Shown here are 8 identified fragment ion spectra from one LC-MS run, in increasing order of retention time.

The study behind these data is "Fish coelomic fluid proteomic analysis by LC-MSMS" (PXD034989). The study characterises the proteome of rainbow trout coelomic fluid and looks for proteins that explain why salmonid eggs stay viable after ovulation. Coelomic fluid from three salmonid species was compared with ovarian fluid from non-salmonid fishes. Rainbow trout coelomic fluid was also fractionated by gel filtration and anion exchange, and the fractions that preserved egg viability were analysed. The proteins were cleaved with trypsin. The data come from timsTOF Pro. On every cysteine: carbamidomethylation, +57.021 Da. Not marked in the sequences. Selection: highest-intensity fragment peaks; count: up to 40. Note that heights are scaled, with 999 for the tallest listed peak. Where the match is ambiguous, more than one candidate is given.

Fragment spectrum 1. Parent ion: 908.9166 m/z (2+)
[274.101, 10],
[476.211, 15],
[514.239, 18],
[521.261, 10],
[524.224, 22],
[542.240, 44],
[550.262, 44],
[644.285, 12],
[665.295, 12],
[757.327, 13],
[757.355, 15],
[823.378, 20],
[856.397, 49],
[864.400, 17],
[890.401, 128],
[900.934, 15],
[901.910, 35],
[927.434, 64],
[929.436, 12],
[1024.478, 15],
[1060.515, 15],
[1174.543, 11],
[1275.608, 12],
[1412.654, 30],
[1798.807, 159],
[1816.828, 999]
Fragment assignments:
550.26 → y5
665.30 → y6 +D
890.40 → y8 +PQ
1060.52 → y10 +VA
1174.54 → y11 +N
1275.61 → y12 +T
1412.65 → y13 +H
757.36 → y14++ +T
542.24 → b5
757.33 → b7 +TN
856.40 → b8 +V
927.43 → b9 +A
1024.48 → b10 +P
476.21 → y4-NH3
864.40 → y16-H2O++
524.22 → b5-H2O
1816.83 → p
274.10 → int. DGT
Candidate peptides: {"ATMTHTNVAPQDGTMNK": 0.99}
Backbone bonds with an ion: 10 of 16
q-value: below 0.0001
Precursor neutral mass: 1815.819 Da
Residues whose order the peaks leave open: A1-M3, G13-K17

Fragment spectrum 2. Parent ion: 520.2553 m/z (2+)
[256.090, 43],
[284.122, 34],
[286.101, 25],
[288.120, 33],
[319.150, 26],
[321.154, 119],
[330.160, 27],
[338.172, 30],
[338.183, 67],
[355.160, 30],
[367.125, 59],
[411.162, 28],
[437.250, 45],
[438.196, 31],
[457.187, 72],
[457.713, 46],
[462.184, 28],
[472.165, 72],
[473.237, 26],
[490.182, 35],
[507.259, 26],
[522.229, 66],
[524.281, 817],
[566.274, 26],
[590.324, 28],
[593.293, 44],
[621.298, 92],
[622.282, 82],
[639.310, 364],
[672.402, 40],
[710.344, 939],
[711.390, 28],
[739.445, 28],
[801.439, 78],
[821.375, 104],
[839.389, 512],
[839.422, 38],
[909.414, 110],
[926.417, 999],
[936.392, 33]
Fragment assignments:
338.18 → y2 +YR
437.25 → y3 +V
524.28 → y4 +S
639.31 → y5 +D
710.34 → y6 +A
839.39 → y7 +E
926.42 → y8 +S
330.16 → b3 +LSE
321.15 → y2-NH3
507.26 → y4-NH3
621.30 → y5-H2O
622.28 → y5-NH3
821.38 → y7-H2O
288.12 → int. SEA
Candidate peptides: {"LSEADSVYR": 0.99}
Backbone bonds with an ion: 7 of 8
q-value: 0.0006
Precursor neutral mass: 1038.496 Da
Residues whose order the peaks leave open: Y8-R9

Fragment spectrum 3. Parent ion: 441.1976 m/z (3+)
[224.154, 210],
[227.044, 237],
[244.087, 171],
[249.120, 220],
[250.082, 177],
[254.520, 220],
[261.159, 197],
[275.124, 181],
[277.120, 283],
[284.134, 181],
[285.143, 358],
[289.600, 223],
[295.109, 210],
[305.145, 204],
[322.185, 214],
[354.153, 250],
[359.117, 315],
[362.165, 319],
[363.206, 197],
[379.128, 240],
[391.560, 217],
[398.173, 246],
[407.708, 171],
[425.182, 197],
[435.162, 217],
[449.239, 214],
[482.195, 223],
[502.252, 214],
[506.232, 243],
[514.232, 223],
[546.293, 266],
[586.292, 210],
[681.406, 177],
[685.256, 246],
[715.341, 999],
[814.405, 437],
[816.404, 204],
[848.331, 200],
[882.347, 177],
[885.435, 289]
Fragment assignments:
449.24 → y5
586.29 → y6 +H
715.34 → y7 +E
814.41 → y8 +V
407.71 → y8++
885.44 → y9 +A
277.12 → b2 +FE
285.14 → y6-NH3++
514.23 → y10-H2O++
249.12 → a2
425.18 → int. EHSA
Candidate peptides: {"FECAVEHSAGSK": 0.99}
Backbone bonds with an ion: 6 of 11
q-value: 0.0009
Precursor neutral mass: 1320.571 Da
Residues whose order the peaks leave open: F1-E2, S8-K12

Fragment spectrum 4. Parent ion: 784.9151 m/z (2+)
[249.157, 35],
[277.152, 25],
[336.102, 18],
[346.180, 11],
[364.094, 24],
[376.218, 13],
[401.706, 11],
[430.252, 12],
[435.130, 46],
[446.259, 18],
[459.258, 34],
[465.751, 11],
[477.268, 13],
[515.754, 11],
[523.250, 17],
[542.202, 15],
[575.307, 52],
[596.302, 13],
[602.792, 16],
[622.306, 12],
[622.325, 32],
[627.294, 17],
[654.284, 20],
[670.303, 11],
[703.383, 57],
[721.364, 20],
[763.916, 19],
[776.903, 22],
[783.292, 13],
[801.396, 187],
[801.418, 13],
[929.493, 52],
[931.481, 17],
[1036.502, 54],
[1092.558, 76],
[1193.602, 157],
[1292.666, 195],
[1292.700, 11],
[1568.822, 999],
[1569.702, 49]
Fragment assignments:
446.26 → y4
575.31 → y5 +E
801.40 → y7 +PE
929.49 → y8 +K
1092.56 → y9 +Y
1193.60 → y10 +T
1292.67 → y11 +V
703.38 → y12++ +I
277.15 → b2 +YI
376.22 → b3 +V
477.27 → b4 +T
459.26 → b4-H2O
622.33 → b5-H2O
249.16 → a2
1568.82 → p
Candidate peptides: {"YIVTYKPEEGELK": 0.99}
Backbone bonds with an ion: 8 of 12
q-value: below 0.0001
Precursor neutral mass: 1567.816 Da
Residues whose order the peaks leave open: P7-E8, G10-K13

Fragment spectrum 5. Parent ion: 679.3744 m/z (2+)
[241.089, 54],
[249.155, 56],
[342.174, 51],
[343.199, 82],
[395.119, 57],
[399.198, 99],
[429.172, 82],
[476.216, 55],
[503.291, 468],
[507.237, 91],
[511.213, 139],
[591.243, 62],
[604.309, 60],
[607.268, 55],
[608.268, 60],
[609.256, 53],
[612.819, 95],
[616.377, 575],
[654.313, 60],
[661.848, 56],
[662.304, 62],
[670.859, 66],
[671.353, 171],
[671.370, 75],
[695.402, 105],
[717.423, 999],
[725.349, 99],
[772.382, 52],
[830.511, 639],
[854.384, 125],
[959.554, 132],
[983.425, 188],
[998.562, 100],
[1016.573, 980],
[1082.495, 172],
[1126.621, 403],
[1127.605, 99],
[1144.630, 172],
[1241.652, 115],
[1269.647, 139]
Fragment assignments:
503.29 → y4
616.38 → y5 +L
717.42 → y6 +T
830.51 → y7 +L
959.55 → y8 +E
1016.57 → y9 +G
1144.63 → y10 +Q
342.17 → b3 +VNQ
399.20 → b4 +G
998.56 → y9-H2O
1126.62 → y10-H2O
1127.61 → y10-NH3
1241.65 → y11-NH3
511.21 → b5-NH3
725.35 → b7-NH3
670.86 → p-NH3++
429.17 → int. NQGE
Candidate peptides: {"VNQGELTLSLQR": 0.99}
Backbone bonds with an ion: 7 of 11
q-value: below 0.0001
Precursor neutral mass: 1356.734 Da
Residues whose order the peaks leave open: V1-N2, S9-R12

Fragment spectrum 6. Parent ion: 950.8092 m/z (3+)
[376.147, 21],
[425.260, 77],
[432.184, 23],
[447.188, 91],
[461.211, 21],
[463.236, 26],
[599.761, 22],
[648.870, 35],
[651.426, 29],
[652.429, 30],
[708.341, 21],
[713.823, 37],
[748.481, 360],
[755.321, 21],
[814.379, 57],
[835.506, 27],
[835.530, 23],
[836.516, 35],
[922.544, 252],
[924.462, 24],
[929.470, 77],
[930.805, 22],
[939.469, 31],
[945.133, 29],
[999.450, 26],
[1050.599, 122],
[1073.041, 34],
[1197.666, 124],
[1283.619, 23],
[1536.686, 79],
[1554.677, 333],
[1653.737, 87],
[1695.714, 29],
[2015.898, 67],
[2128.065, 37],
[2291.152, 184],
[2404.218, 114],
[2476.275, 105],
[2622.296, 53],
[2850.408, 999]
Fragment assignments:
425.26 → y3 +HLR
651.43 → y5 +LI
748.48 → y6 +P
835.51 → y7 +S
922.54 → y8 +S
1050.60 → y9 +Q
1197.67 → y10 +F
648.87 → y11++ +V
2291.15 → y19
2404.22 → y20 +L
2622.30 → y22 +M[Oxidation]A
376.15 → b3 +VEM[Oxidation]
447.19 → b4 +A
1554.68 → b13
1653.74 → b14 +V
2015.90 → b17 +FQS
999.45 → b17-H2O++
929.47 → p-CH4SO+++
945.13 → p-NH3+++
2850.41 → p
Candidate peptides: {"VEM[Oxidation]ALFTDHTYTEVFQSSPLIHLR": 0.99}
Backbone bonds with an ion: 12 of 23
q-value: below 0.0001
Precursor neutral mass: 2849.406 Da
Residues whose order the peaks leave open: V1-E2, F6-E13, H22-R24

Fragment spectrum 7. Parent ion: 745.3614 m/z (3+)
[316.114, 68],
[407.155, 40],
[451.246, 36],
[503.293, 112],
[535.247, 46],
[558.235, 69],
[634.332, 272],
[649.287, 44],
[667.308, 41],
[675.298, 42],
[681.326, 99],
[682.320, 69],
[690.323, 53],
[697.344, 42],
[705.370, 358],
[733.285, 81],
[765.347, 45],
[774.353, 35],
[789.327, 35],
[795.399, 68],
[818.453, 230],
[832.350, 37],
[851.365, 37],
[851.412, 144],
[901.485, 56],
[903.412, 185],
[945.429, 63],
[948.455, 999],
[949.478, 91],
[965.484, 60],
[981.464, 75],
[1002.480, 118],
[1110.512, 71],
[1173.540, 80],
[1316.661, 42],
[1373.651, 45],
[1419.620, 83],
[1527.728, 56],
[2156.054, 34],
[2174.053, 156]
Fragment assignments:
851.41 → y7
948.46 → y8 +P
903.41 → b8
1002.48 → b9 +V
1173.54 → b11 +NG
558.24 → int. PSMQN
Candidate peptides: {"VEIVDMTDVNGIPSMQNPFK": 0.90}
Backbone bonds with an ion: 5 of 19
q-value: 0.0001
Precursor neutral mass: 2233.062 Da
Residues whose order the peaks leave open: V1-D8, N10-G11, S14-K20

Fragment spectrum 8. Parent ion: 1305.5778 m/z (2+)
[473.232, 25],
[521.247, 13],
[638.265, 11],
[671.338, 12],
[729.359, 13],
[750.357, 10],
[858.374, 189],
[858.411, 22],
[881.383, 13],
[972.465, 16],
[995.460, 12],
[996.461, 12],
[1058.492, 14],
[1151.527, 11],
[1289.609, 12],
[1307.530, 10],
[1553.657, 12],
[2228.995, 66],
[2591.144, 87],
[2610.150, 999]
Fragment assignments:
473.23 → y4
858.37 → y7 +PQC
1058.49 → y9 +SL
2229.00 → y18
881.38 → b7
2610.15 → p
Candidate peptides: {"SFFPESWLWNEESLPQCPDNK": 0.90}
Backbone bonds with an ion: 5 of 20
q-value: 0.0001
Precursor neutral mass: 2609.141 Da
Residues whose order the peaks leave open: S1-F3, P4-W7, L8-E12, S13-L14, P15-C17, P18-K21